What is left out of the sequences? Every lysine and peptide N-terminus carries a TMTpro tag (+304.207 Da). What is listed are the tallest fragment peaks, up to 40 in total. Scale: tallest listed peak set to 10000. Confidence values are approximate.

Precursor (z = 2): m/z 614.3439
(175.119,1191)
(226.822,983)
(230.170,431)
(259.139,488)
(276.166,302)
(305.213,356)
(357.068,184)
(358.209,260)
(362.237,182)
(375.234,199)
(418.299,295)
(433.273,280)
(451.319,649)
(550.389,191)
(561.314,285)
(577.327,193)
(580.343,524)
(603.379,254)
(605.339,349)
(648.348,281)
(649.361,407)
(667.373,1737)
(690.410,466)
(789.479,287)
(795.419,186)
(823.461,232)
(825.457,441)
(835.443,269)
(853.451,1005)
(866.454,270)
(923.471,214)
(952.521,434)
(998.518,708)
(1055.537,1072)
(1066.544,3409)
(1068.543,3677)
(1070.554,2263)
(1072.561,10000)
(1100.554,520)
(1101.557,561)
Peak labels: 175.119 is y1, 259.139 is y2-NH3, 276.166 is y2, 305.213 is tag ion, 358.209 is y3-NH3, 362.237 is b1, 375.234 is y3, 433.273 is b2, 561.314 is y4, 580.343 is b3, 605.339 is prec-H2O²⁺, 648.348 is y5, 649.361 is b4-H2O, 667.373 is b4, 795.419 is y6, 825.457 is a5, 835.443 is b5-H2O, 853.451 is b5, 866.454 is y7, 952.521 is b6
First choice: GAFSWVTR - high, 99%
Mods: only the fixed ones | Monoisotopic mass: 1226.6732 Da | Explained intensity: 26% | Backbone bonds with an ion: 7 of 7 | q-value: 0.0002 | Observed mass: 1226.673 Da | Order not fixed by the main ion series: none

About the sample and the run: Protease: trypsin. Acquisition was done on Orbitrap Fusion Lumos.